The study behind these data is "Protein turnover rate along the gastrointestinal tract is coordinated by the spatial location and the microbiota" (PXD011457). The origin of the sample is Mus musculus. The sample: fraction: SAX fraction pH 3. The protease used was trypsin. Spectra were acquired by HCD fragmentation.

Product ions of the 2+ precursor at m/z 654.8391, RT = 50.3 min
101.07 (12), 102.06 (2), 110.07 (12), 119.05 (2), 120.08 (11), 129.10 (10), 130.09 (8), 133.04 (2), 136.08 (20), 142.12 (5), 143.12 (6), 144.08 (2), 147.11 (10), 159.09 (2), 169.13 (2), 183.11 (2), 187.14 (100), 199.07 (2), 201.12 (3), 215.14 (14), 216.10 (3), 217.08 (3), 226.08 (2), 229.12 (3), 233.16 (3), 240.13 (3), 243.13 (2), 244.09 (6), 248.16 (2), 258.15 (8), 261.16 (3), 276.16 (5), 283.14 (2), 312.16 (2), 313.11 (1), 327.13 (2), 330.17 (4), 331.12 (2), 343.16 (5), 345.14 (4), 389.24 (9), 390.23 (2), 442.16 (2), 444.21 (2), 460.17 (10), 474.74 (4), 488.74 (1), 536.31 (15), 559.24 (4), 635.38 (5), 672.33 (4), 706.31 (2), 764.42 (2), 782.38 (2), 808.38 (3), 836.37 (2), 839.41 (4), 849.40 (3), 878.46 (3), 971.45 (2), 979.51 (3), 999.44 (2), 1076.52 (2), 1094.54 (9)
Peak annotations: 102.06 imm. E, 120.08 imm. F, 129.10 y1-H2O, 130.09 y1-NH3, 147.11 y1, 187.14 a2, 199.07 int(DT-H2O), 201.12 int(LD-CO), 215.14 b2, 216.10 int(TN), 217.08 int(DT), 226.08 int(NE-H2O), 229.12 int(LD), 233.16 int(FL-CO), 243.13 int(LE), 244.09 int(NE), 258.15 y2-H2O, 261.16 int(FL), 276.16 y2, 312.16 b3-H2O, 313.11 int(DTN-H2O), 327.13 int(TNE-H2O), 330.17 b3, 331.12 int(DTN), 343.16 int(NEV), 345.14 int(TNE), 389.24 y3, 444.21 int(LDTN), 460.17 int(DTNE), 536.31 y4, 635.38 y5, 764.42 y6, 878.46 y7, 979.51 y8, 1076.52 y9-H2O, 1094.54 y9
Candidate: TLDTNEVFLEK
Probability correct: 99%
Modified residues: none
Formula: C58H93N13O21
Calculated monoisotopic mass: 1307.6609 Da
Error: +2.1 ppm
Bonds covered: 9 of 10
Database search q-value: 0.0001
Protein's organism: Mus musculus
Observed mass: 1307.664 Da
Order not fixed by the main ion series: T1-L2